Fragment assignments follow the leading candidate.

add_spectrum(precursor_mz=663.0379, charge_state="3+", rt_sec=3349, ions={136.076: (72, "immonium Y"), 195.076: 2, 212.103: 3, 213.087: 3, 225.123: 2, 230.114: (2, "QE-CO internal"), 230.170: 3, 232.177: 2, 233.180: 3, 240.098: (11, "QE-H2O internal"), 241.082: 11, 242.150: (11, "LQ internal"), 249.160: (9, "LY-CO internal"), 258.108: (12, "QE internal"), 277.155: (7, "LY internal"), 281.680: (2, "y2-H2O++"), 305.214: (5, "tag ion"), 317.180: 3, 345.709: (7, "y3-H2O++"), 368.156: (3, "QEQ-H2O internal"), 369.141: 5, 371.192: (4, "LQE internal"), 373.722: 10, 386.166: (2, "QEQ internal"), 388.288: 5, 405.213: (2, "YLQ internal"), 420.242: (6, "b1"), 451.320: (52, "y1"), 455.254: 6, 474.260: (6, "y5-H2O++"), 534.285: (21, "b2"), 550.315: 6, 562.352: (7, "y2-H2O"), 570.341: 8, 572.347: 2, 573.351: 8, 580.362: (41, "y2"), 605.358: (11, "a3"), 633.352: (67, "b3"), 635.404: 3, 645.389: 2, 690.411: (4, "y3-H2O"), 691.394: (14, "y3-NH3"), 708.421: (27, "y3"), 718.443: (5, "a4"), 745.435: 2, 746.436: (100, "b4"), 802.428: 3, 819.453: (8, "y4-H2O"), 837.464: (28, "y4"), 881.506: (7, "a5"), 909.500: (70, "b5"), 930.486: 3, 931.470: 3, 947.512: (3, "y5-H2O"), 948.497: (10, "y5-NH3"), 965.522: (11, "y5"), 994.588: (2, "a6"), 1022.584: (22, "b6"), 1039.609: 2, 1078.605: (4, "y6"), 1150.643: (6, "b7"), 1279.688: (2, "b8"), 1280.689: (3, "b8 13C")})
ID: [TMTpro]-DNVLYLQEQEK[TMTpro] (0.99)
Modified residues: a TMTpro tag on the N-terminus and a TMTpro tag on K11
Elemental formula: C76[13C]14H145N17[15N]4O28
Theoretical neutral mass: 1986.0919 Da
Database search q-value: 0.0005
Protein: ubiquitinyl hydrolase 1 (Usp35, M0QWN7)
Protein positions: 949-959
Neutral mass: 1986.092 Da

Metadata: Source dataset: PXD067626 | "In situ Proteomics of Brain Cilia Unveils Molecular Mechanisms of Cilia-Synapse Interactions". The sample analysed here came from Mus musculus. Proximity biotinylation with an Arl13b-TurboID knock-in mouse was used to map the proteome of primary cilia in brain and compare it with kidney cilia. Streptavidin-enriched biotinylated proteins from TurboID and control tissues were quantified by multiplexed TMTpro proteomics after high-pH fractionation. Recorded for this sample: extract: streptavidin-enriched biotinylated proteins; fraction: fraction 4. The protease here was trypsin. Fragmentation = HCD.